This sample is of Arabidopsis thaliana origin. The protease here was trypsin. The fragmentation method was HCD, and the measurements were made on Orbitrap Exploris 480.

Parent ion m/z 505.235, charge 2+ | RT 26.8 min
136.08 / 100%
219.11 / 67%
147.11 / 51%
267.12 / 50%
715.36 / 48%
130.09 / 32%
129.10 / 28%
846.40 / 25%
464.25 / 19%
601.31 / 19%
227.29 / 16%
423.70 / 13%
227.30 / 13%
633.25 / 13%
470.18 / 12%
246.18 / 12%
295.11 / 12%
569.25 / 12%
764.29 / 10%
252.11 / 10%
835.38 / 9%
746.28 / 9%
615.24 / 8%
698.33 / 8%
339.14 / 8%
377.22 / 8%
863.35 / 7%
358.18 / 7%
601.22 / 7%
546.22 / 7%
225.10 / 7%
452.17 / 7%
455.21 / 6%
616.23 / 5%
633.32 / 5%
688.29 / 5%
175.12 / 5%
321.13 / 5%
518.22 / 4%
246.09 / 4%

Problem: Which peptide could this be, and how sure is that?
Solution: YMNHSMVK (high, 99%)

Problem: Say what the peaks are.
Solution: 147.11: y1+, 246.18: y2+, 377.22: y3+, 464.25: y4+, 601.31: y5+, 715.36: y6+, 358.18: y6++, 846.40: y7+, 423.70: y7++, 295.11: b2+, 546.22: b4+, 633.25: b5+, 764.29: b6+, 863.35: b7+, 129.10: y1-H2O+, 130.09: y1-NH3+, 698.33: y6-NH3+, 615.24: b5-H2O+, 616.23: b5-NH3+, 746.28: b6-H2O+, 267.12: a2+, 518.22: a4+, 225.10: int. HS, 246.09: int. MN, 252.11: int. NH, 321.13: int. NHS-H2O, 339.14: int. NHS, 455.21: int. HSMV, 470.18: int. MNHS, 136.08: imm. Y